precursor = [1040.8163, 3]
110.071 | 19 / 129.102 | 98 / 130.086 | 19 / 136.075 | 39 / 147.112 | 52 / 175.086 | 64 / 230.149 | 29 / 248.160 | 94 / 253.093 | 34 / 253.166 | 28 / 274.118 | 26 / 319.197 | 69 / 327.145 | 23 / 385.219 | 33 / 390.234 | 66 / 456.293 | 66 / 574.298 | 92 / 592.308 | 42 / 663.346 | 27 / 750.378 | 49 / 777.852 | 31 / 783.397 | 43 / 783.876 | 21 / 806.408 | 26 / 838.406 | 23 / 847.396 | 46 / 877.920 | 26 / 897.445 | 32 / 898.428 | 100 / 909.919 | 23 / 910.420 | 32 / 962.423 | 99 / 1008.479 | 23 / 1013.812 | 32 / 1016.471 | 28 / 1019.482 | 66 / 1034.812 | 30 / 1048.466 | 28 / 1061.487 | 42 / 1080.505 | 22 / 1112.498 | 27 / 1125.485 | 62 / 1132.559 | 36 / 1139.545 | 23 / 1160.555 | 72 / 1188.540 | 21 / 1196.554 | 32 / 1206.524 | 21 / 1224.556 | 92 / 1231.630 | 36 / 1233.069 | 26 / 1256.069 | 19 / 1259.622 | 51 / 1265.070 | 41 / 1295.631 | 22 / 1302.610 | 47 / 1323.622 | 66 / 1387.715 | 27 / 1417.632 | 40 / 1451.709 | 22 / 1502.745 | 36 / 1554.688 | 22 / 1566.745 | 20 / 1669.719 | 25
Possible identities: {"IRDVM(ox)TDDYVVKDHDYNQFSAW(ox)AATK": "90%"}
Modifications: oxidation on M5 and oxidation on W22
Chemical formula: C137H202N36O46S
Calculated monoisotopic mass: 3119.4295 Da
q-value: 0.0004
From protein: RagB/SusD family nutrient uptake outer membrane protein (CUB97_06185, A0A2M8M9H4)
Position in protein: 78-103
Taxon: Prevotella intermedia
Fragment matches: imm(H) = 110.071; y1-H2O = 129.102; y1-NH3 = 130.086; imm(Y) = 136.075; y1 = 147.112; y2-H2O = 230.149; y2 = 248.160; DH internal = 253.093; b2-NH3 = 253.166; AW(ox) internal = 274.118; y3 = 319.197; b3 = 385.219; y4 = 390.234; y5-H2O = 574.298; y5 = 592.308; y6 = 663.346; y7 = 750.378; y13^2+ = 777.852; b7-CH4SO = 783.397; b13^2+ = 783.876; b7 = 847.396; y8 = 897.445; b8-CH4SO = 898.428; b15^2+ = 909.919; b15^2+ M+1 = 910.420; b8 = 962.423; y9-NH3 = 1008.479; precursor-CH4SO^3+ = 1019.482; precursor-H2O^3+ = 1034.812; b17^2+ = 1048.466; b9-CH4SO = 1061.487; b18^2+ = 1112.498; b9 = 1125.485; y10 = 1139.545; b10-CH4SO = 1160.555; a10 = 1196.554; b10 = 1224.556; b21-H2O^2+ = 1256.069; b11-CH4SO = 1259.622; b21^2+ = 1265.070; a11 = 1295.631; y11 = 1302.610; b11 = 1323.622; b12-CH4SO = 1387.715; y12 = 1417.632; b12 = 1451.709; b13-CH4SO = 1502.745; y13 = 1554.688; b13 = 1566.745; y14 = 1669.719

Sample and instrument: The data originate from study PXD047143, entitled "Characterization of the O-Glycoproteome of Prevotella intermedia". Sampled organism(s): Prevotella intermedia ATCC 25611 = DSM 20706. Experimental condition: strain: ATCC 25611. Protein digestion was performed with trypsin. What were the spectra measured on? Orbitrap Fusion Lumos.